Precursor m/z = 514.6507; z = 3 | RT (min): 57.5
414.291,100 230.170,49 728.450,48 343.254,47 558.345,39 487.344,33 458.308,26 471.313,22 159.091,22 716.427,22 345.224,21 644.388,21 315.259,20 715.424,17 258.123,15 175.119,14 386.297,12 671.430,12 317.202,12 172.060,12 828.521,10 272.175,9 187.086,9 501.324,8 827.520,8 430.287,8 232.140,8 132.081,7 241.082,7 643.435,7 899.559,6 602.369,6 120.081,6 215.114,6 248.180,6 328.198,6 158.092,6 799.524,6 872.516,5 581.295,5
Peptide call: [+229.1629]-IASGLGVAWIIGR
Probability correct: 99%
Other contenders: nothing close
PTMs: a TMT 6/10/11-plex tag on the N-terminus; Molecular formula: C69[13C]4H121N18[15N]O17; Calculated monoisotopic mass: 1540.9292 Da; Cleavages seen: 12 of 12; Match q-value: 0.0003; Observed mass: 1540.930 Da; Order not fixed by the main ion series: none
Fragment ions: 158.092 is y1-NH3, 159.091 is imm W, 175.119 is y1, 215.114 is y2-NH3, 230.170 is cleaved tag, 232.140 is y2, 258.123 is internal AW, 315.259 is a1, 328.198 is y3-NH3, 343.254 is b1, 345.224 is y3, 386.297 is a2, 414.291 is b2, 458.308 is y4, 501.324 is b3, 558.345 is b4, 643.435 is a5, 644.388 is y5, 671.430 is b5, 715.424 is y6, 728.450 is b6, 799.524 is a7, 827.520 is b7

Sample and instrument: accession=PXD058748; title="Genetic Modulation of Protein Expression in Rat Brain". Source species: Rattus norvegicus. Conditions of this sample: material: whole brain. The digest was prepared with trypsin. Mass spectrometer Orbitrap Fusion, fragmentation HCD.